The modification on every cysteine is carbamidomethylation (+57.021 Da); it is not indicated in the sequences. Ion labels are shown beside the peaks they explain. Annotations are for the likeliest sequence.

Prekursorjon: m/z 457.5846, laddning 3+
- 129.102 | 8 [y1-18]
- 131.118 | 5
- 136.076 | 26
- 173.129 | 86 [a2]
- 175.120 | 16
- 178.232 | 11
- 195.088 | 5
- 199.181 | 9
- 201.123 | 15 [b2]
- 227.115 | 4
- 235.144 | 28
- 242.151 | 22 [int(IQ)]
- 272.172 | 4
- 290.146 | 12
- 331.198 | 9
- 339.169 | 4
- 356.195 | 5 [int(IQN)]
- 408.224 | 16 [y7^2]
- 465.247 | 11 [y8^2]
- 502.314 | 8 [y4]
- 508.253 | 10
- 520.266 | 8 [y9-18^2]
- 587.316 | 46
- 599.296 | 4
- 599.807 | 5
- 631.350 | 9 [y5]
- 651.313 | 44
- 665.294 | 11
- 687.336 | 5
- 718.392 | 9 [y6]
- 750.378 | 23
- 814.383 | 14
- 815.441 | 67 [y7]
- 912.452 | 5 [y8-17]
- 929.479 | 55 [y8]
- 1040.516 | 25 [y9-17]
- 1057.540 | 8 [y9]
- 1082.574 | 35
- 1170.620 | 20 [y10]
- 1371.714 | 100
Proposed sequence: SIIQNPSEAQRK
Est. probability: 0.99
Molecular formula: C57H99N19O20 | Calculated monoisotopic mass: 1369.7314 Da | Intensity explained: 47% | Backbone bonds with an ion: 7 of 11 | Observed mass: 1369.732 Da | Stretches of unproven order: S1-I2, A9-K12

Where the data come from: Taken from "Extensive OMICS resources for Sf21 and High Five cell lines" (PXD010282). The study covers Spodoptera frugiperda and Trichoplusia ni. Sample details: strain: High Five; material: cells; extract: tryptic peptides, high pH reversed-phase prefractionated; method: MaxQuant Andromeda peak list, HCD FTMS. Digestion protease: trypsin. Note that fragments of known charge are reported as if singly charged.